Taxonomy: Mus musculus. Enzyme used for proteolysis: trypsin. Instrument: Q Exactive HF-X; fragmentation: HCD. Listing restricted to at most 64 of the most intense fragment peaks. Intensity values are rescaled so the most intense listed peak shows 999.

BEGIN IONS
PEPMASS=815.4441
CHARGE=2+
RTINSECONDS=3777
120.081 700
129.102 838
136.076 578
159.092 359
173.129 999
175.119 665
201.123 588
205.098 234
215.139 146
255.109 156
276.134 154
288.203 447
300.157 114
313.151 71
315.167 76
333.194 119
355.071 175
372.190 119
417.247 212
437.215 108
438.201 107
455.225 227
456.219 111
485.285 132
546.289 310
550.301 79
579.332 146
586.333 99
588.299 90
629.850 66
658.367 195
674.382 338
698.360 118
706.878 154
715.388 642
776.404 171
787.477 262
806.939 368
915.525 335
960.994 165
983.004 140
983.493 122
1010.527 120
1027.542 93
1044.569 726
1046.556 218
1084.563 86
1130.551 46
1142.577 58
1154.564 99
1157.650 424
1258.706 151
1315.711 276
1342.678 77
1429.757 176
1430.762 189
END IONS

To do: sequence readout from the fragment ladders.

The precursor, m/z 815.4441 with charge state 2+, has neutral mass 1628.874 Da.

With water plus a proton (19.018) as the starting point, the y ladder from the C-terminus reads:
y1 175.119: +156.101 = R
y2 288.203: +113.084 = L/I
y3 417.247: +129.044 = E
y4 546.289: +129.042 = E
y5 674.382: +128.093 = K
y6 787.477: +113.095 = L/I
y7 915.525: +128.048 = Q
y8 1044.569: +129.044 = E
y9 1157.650: +113.081 = L/I
y10 1258.706: +101.056 = T
y11 1315.711: +57.005 = G
y12 1429.757: +114.046 = N
The last y ion falls 200.12 short of MH+, which corresponds to a mass that would fit L/I + S, or T + V

For the b series, read from the N-terminus and start from a proton (1.007):
b2 201.123: +200.116 = a mass that would fit L/I + S, or T + V
b3 315.167: +114.044 = N
b4 372.190: +57.023 = G
b 1342.678: +970.488 = a gap, left open
What is left from the last b ion to MH+ less water: 269.19 = a mass that would fit L/I + R

So far the sequence reads <gap 200.116>NGTLEQLKEELR, with masses in place of the unread parts. L stands for leucine or isoleucine, which have the same mass.

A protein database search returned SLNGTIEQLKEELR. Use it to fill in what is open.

- SL: calculated 200.116, observed 200.116
Calculated mass 1628.873 Da; observed 1628.874 Da.

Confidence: 99%
Explained peaks:
* 173.13 = a2
* 175.12 = y1
* 201.12 = b2
* 215.14 = internal-TI
* 288.20 = y2
* 315.17 = b3
* 372.19 = b4
* 417.25 = y3
* 455.23 = b5-H2O
* 546.29 = y4
* 579.33 = y9 2+
* 629.85 = y10 2+
* 658.37 = y11 2+
* 674.38 = y5
* 706.88 = y12-NH3 2+
* 715.39 = y12 2+
* 787.48 = y6
* 806.94 = parent-NH3 2+
* 915.53 = y7
* 1027.54 = y8-NH3
* 1044.57 = y8
* 1157.65 = y9
* 1258.71 = y10
* 1315.71 = y11
* 1342.68 = b12
* 1429.76 = y12
* 1430.76 = y12 isotope